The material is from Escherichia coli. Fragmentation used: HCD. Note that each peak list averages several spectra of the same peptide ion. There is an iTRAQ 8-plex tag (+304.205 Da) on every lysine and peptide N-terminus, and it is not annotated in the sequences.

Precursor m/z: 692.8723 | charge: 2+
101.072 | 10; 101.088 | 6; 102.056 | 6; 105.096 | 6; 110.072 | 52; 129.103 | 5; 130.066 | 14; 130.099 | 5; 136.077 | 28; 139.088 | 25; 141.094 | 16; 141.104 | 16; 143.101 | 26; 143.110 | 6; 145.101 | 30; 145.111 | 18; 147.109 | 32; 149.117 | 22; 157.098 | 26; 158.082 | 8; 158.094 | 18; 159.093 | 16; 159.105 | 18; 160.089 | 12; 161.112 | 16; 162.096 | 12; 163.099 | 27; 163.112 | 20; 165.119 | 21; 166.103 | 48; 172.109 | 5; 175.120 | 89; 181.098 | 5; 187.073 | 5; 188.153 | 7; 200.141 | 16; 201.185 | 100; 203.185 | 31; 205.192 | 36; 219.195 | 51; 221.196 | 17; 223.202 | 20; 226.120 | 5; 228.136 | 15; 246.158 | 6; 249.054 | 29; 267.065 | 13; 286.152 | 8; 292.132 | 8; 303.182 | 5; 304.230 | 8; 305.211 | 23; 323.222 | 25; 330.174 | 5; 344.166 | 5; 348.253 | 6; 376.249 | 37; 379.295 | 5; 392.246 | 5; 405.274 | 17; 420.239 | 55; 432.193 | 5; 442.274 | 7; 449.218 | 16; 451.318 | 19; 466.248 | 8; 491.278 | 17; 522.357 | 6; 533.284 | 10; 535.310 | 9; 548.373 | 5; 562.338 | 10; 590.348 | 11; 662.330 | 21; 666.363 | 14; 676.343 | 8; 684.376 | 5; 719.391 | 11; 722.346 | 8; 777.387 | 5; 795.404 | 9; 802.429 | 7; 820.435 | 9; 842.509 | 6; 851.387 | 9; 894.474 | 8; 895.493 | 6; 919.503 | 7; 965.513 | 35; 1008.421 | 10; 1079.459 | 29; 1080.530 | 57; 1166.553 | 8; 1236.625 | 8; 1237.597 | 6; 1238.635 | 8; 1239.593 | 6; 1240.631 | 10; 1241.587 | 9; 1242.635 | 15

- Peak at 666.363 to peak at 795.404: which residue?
  Subtraction gives 129.041, which matches the residue mass of glutamate (E) (129.043).

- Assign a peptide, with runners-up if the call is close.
  DAVETVYQR [99%]

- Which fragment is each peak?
  175.120 = y(1), 303.182 = y(2), 466.248 = y(3), 666.363 = y(5), 795.404 = y(6), 894.474 = y(7), 965.513 = y(8), 420.239 = b(1), 491.278 = b(2), 590.348 = b(3), 719.391 = b(4), 820.435 = b(5), 919.503 = b(6), 158.094 = y(1)-NH3, 286.152 = y(2)-NH3, 449.218 = y(3)-NH3, 777.387 = y(6)-H2O, 802.429 = b(5)-H2O, 392.246 = a(1), 684.376 = p-NH3^2, 101.072 = immonium Q, 102.056 = immonium E, 136.077 = immonium Y, 305.211 = intact tag

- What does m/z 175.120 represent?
  The peak at m/z 175.120 comes from y(1), that is, the last residue (R), charge 1+.